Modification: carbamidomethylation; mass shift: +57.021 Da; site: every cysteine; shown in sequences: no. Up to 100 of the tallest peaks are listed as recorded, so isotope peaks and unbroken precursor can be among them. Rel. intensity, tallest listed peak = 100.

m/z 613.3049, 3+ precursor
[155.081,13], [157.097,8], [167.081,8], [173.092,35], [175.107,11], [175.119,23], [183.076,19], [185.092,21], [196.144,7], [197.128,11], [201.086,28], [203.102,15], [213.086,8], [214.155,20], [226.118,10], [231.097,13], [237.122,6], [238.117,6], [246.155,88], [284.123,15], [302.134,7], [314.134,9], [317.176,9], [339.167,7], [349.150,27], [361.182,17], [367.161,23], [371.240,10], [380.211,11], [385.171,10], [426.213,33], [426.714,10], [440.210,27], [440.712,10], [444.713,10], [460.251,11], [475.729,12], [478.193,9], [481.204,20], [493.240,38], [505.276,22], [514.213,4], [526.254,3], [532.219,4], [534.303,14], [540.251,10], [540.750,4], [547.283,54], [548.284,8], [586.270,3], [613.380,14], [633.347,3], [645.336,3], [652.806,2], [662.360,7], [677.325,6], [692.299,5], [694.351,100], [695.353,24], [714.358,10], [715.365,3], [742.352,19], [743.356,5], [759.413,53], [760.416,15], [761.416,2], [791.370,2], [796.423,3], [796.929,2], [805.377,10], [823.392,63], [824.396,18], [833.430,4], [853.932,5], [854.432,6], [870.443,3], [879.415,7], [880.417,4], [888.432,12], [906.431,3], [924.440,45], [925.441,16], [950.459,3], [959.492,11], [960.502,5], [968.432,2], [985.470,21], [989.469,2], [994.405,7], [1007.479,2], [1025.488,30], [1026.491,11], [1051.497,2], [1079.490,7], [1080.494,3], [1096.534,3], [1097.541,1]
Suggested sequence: MDERPIHAEPQYPVR, confident
Modifications: none
Molecular formula: C80H124N24O24S
Precursor error: -0.7 ppm
Share of listed intensity explained: 27%
Precursor neutral mass: 1836.893 Da
Order not shown by the fragments: E3-R4, P5-I6, P13-V14
What each peak is: y1 = 175.119 | y3 = 371.240 | y6^2 = 380.211 | b7^2 = 440.210 | b7^2 isotope = 440.712 | b8^2 = 475.729 | b4 = 532.219 | y4 = 534.303 | b9^2 = 540.251 | b9^2 isotope = 540.750 | PIHAE internal = 548.284 | y5-NH3 = 645.336 | b11^2 = 652.806 | y5 = 662.360 | a6 = 714.358 | a6 isotope = 715.365 | b6 = 742.352 | b6 isotope = 743.356 | y6 = 759.413 | y6 isotope = 760.416 | y6 2nd isotope = 761.416 | y13^2 = 796.423 | y13^2 isotope = 796.929 | b14-H2O^2 = 823.392 | y14^2 = 853.932 | y14^2 isotope = 854.432 | y7-H2O = 870.443 | b7 = 879.415 | b7 isotope = 880.417 | b8 = 950.459 | y8 = 959.492 | y8 isotope = 960.502 | a9 = 1051.497 | b9 = 1079.490 | b9 isotope = 1080.494
Probably mixed in: EATTEFSVDAR, 2+, precursor 613.29. Ions: b2 = 201.086 | y2 = 246.155 | b3 = 302.134 | y3 = 361.182 | y4 = 460.251 | y5 = 547.283 | y6 = 694.351 | y8 = 924.440 | y9 = 1025.488

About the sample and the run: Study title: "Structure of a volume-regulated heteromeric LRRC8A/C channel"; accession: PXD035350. Organisms in this study: Homo sapiens and Mus musculus. Digestion protease: trypsin. Instrument: Orbitrap Exploris 480.